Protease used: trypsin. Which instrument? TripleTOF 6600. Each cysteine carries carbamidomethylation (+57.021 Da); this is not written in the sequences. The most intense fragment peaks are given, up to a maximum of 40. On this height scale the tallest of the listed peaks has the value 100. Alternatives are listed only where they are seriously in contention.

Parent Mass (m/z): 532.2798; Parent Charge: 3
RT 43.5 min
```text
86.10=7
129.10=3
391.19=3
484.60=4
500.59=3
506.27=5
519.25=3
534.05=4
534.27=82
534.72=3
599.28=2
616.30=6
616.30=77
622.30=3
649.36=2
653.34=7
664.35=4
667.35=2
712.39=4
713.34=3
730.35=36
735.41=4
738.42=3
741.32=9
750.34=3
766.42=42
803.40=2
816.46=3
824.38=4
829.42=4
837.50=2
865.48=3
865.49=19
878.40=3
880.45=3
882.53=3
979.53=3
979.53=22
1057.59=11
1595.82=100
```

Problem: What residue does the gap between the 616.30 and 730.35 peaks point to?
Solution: The difference is 114.05, which corresponds to asparagine (N), residue mass 114.04.

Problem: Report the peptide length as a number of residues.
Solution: Residue count: 14.

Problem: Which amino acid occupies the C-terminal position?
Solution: Arginine (R).

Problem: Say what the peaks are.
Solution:
* 391.19 = y3 +SER
* 519.25 = y4 +Q
* 616.30 = y5 +P
* 730.35 = y6 +N
* 829.42 = y7 +V
* 712.39 = y12 2+
* 653.34 = b6
* 766.42 = b7 +L
* 865.49 = b8 +V
* 979.53 = b9 +N
* 599.28 = y5-NH3
* 738.42 = a7
* 837.50 = a8
* 86.10 = L/I immonium

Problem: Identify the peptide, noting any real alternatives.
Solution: GNPREVLVNPQSER [0.99]

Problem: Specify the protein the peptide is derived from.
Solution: Amino acid transporter (RU10_04380, A0AAE2AZ91), residues 231 to 244; it is shared, with other genes numbering 17.

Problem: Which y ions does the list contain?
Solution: y3, y4, y5, y6, y7 and y12.

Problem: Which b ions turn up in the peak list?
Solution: b6, b7, b8 and b9.